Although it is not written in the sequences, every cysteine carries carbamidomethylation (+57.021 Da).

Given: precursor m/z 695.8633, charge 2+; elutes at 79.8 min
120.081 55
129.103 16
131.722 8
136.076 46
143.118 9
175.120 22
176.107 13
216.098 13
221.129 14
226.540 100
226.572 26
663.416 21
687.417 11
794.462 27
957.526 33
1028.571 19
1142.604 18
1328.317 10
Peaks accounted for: y1+ +R 175.120, y5+ 663.416, y6+ +M 794.462, y7+ +Y 957.526, y8+ +A 1028.571, y9+ +N 1142.604, a2+ 221.129, internal TN 216.098, immonium F 120.081, immonium Y 136.076
Best candidate: FTNAYMLVYIR [almost certain, 99%]
Mods: none
Error: +0.4 ppm
Share of listed intensity explained: 58%
Backbone bonds with an ion: 6 of 10
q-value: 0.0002
Measured neutral mass: 1389.712 Da
Residues whose order the peaks leave open: F1-T2, L7-I10

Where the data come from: Sample: Fomitopsis pinicola. Protease for the digest: trypsin. What were the spectra measured on? Orbitrap Exploris 480.